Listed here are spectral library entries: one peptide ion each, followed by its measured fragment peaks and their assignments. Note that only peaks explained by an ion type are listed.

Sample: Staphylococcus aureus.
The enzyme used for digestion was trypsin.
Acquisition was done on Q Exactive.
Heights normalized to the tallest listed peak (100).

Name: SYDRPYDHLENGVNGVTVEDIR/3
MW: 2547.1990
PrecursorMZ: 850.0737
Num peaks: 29
288.202 51 y2
522.229 10 b4
532.273 9 y4
631.340 11 y5
715.310 8 b12-H2O^2
732.388 45 y6
831.456 15 y7
844.071 13 parent-H2O^3
888.477 40 y8
897.371 52 b7
985.490 9 y9-NH3
1002.519 100 y9
1006.435 33 a8
1034.430 87 b8
1147.515 33 b9
1158.606 23 y11
1272.651 33 y12
1276.557 44 b10
1384.677 10 y13-NH3
1390.600 29 b11
1401.697 22 y13
1447.620 76 b12
1518.696 22 a13
1546.690 33 b13
1660.730 21 b14
1717.755 25 b15
1816.815 11 b16
2243.991 12 b20-NH3
2260.999 17 b20
Probability: 99%